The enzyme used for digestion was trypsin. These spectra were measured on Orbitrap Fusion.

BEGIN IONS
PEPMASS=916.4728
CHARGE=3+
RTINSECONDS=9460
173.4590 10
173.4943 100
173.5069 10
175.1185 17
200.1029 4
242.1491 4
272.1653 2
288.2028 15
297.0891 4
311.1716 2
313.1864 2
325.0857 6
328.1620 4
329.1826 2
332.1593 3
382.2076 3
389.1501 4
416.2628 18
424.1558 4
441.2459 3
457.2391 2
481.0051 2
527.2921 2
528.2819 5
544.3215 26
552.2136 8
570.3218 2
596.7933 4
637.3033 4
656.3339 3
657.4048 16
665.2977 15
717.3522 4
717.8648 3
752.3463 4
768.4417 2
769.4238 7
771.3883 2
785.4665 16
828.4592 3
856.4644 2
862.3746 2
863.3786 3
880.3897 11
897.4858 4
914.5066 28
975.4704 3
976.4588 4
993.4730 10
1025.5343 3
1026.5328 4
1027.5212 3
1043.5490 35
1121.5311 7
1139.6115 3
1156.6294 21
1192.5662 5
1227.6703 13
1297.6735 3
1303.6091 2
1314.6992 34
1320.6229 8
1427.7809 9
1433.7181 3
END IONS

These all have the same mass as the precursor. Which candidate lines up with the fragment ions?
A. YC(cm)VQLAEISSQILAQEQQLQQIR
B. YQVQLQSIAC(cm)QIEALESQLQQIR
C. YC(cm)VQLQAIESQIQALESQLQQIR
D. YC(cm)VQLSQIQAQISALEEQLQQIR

Choose D, YC(cm)VQLSQIQAQISALEEQLQQIR.

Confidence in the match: 0.99
Peak labels: 175.1185 [y1], 288.2028 [y2], 416.2628 [y3], 544.3215 [y4], 657.4048 [y5], 785.4665 [y6], 914.5066 [y7], 1043.5490 [y8], 1156.6294 [y9], 1227.6703 [y10], 1314.6992 [y11], 1427.7809 [y12], 325.0857 [b2], 424.1558 [b3], 552.2136 [b4], 665.2977 [b5], 880.3897 [b7], 993.4730 [b8], 1121.5311 [b9], 1192.5662 [b10], 1320.6229 [b11], 1433.7181 [b12], 527.2921 [y4-17], 768.4417 [y6-17], 897.4858 [y7-17], 1025.5343 [y8-18], 1026.5328 [y8-17], 1139.6115 [y9-17], 1297.6735 [y11-17], 769.4238 [y13-18^2], 862.3746 [b7-18], 975.4704 [b8-18], 1303.6091 [b11-17], 297.0891 [a2], 637.3033 [a5], 200.1029 [internal QA], 242.1491 [internal QL], 311.1716 [internal QLS-18], 313.1864 [internal IQA], 328.1620 [internal QAQ], 329.1826 [internal QLS], 389.1501 [internal C(cm)VQ], 441.2459 [internal QIQA], 457.2391 [internal QLSQ]